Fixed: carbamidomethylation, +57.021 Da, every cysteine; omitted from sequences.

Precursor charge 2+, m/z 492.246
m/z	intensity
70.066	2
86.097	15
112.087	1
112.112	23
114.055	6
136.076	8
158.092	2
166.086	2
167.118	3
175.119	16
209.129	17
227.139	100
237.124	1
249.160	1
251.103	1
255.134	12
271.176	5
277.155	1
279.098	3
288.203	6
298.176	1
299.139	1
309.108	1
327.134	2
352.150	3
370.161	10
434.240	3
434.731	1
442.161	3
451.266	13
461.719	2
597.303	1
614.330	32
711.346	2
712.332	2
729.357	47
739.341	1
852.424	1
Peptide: [+26.0157]-DLDYYLR
Chance of being right: 0.70
Not ruled out: none found
Neutral mass: 982.477 Da
Peak annotations:
- y1, 175.12
- y2, 288.20
- y3, 451.27
- y4, 614.33
- y5, 729.36
- b2, 255.13
- b3, 370.16
- y1-NH3, 158.09
- y2-NH3, 271.18
- y3-NH3, 434.24
- y4-NH3, 597.30
- y5-H2O, 711.35
- y5-NH3, 712.33
- b2-H2O, 237.12
- b3-H2O, 352.15
- a1, 114.06
- a2, 227.14
- int. YL-CO, 249.16
- int. DY-CO, 251.10
- int. YL, 277.16
- int. DY, 279.10
- int. YY-CO, 299.14
- int. YY, 327.13
- int. DYY, 442.16
- imm. L/I, 86.10
- imm. R-NH3, 112.09
- imm. Y, 136.08

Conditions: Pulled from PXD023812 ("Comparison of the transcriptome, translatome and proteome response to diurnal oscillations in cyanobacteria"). The biological source of the sample is Synechocystis sp. PCC 6803 substr. GT-I. The sample: strain: PCC 6803 substrain GT-I; material: cells; medium: BG-11; setting: turbidostat photobioreactor, artificial day-night light regime, 7% CO2. Digestion was done with trypsin. Fragmentation: HCD; instrument: Q Exactive HF.